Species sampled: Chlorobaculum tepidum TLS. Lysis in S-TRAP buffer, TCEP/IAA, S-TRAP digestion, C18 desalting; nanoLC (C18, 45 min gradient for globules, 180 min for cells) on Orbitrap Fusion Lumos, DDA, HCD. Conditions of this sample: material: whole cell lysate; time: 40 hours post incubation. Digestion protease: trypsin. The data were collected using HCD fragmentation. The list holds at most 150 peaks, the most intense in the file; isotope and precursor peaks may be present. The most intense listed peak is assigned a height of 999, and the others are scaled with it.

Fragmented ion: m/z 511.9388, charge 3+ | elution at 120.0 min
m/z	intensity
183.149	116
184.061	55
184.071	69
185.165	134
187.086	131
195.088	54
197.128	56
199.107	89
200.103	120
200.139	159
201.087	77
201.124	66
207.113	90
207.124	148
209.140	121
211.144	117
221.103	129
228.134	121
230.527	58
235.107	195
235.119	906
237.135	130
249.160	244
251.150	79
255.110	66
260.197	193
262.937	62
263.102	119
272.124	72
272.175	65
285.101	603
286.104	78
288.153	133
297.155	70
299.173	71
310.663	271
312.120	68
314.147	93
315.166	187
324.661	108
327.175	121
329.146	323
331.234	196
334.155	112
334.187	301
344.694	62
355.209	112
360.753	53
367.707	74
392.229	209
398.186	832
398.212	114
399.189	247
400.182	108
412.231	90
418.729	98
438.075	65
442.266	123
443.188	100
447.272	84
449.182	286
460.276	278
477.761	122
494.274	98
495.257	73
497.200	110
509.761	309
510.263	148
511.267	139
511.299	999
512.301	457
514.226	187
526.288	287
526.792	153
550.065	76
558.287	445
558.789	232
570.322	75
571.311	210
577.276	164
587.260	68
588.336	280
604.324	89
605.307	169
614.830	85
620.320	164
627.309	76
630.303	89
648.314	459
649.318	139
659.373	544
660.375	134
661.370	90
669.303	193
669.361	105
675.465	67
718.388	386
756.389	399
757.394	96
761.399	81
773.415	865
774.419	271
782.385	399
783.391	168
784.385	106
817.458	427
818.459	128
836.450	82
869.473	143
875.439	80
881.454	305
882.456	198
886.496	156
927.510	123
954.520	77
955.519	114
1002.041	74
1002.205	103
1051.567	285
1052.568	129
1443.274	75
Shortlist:
#1 AKDFWLNAQEAIK	0.99
Modified residues: none | Calculated monoisotopic mass: 1532.7987 Da | Backbone bonds with an ion: 9 of 12 | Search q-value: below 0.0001 | From protein: Peptidyl-prolyl cis-trans isomerase, PpiC-type (CT0203, Q8KFW7) | Taxon: Chlorobaculum tepidum | Precursor neutral mass: 1532.795 Da
Peak labels: 200.139 is b2, 260.197 is y2, 297.155 is b3-H2O, 299.173 is internal LNA, 314.147 is internal NAQ, 315.166 is b3, 324.661 is b5^2, 329.146 is internal AQE, 331.234 is y3, 400.182 is internal AQEA, 442.266 is y4-H2O, 443.188 is internal NAQE, 449.182 is internal DFW, 460.276 is y4, 570.322 is y5-H2O, 571.311 is y5-NH3, 577.276 is internal KDFW, 588.336 is y5, 620.320 is a5, 630.303 is b5-H2O, 648.314 is b5, 649.318 is b5 M+1, 659.373 is y6, 660.375 is y6 M+1, 756.389 is y7-NH3, 757.394 is y7-NH3 M+1, 761.399 is b6, 773.415 is y7, 774.419 is y7 M+1, 869.473 is y8-NH3, 875.439 is b7, 886.496 is y8